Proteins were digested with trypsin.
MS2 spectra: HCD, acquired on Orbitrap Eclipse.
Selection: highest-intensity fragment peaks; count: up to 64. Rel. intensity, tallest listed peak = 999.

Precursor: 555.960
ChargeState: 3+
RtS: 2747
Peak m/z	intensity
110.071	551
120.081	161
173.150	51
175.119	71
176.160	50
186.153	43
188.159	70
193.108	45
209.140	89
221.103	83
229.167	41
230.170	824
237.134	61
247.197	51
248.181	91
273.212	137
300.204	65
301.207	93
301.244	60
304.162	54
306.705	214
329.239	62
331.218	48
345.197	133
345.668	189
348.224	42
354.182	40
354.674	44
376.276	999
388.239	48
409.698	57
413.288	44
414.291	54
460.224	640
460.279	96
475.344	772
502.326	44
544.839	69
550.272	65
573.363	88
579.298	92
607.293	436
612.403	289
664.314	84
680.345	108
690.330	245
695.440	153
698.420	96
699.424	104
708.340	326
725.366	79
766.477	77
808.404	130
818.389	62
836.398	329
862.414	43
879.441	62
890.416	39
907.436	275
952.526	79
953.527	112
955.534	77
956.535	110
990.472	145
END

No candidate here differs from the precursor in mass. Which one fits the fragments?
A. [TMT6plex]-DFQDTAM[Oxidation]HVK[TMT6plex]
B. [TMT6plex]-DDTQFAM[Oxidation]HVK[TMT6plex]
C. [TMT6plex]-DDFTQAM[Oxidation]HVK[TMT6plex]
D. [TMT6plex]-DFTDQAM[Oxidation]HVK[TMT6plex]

Option C: [TMT6plex]-DDFTQAM[Oxidation]HVK[TMT6plex]. A count of matched b and y ions gives 7 for A, 8 for B, 10 for C and 8 for D.

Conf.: very strong
Matched peaks: y1 at 376.276, y2 at 475.344, y3 at 612.403, y3++ at 306.705, b1 at 345.197, b2 at 460.224, b3 at 607.293, b4 at 708.340, b5 at 836.398, b6 at 907.436, y4-CH4SO at 695.440, y5-CH4SO at 766.477, b4-H2O at 690.330, b5-H2O at 818.389, b6-NH3 at 890.416, b7-CH4SO at 990.472, a3 at 579.298, a4 at 680.345, a5 at 808.404, a6 at 879.441, internal HV-CO at 209.140, internal HV at 237.134, immonium H at 110.071, immonium F at 120.081, tag ion at 230.170